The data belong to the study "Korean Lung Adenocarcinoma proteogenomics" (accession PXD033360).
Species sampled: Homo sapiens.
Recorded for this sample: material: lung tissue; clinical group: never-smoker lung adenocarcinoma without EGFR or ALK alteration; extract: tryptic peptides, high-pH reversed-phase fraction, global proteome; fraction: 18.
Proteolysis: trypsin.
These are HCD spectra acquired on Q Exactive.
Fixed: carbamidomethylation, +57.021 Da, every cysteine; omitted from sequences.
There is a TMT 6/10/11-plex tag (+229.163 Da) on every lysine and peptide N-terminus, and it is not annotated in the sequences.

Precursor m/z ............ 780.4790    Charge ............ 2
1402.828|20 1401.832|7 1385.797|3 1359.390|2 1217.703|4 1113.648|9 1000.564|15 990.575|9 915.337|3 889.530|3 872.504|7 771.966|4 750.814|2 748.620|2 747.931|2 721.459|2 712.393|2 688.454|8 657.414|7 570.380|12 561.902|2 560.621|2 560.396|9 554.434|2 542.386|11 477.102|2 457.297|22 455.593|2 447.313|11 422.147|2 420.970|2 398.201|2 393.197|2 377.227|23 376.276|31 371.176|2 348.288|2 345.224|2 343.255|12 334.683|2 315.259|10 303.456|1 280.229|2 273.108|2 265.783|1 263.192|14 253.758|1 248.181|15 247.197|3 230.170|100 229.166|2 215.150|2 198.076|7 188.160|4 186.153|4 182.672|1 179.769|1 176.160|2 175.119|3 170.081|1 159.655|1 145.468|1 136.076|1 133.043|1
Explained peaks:
376.276: y1
447.313: y2
560.396: y3
688.454: y4
990.575: y7
1217.703: y9
343.255: b1
457.297: b2
570.380: b3
657.414: b4
872.504: b6
1000.564: b7
1113.648: b8
315.259: a1
542.386: a3
771.966: p-NH3 2+
230.170: whole tag
Leading candidate: INISSQQLAK
Confidence in the match: high, 99%
Runners-up: none in contention
Precursor mass error: -0.9 ppm
Taxon: Homo sapiens
Neutral mass: 1558.943 Da
Termini: one end was not made by the enzyme
Stretches of unproven order: S5-Q6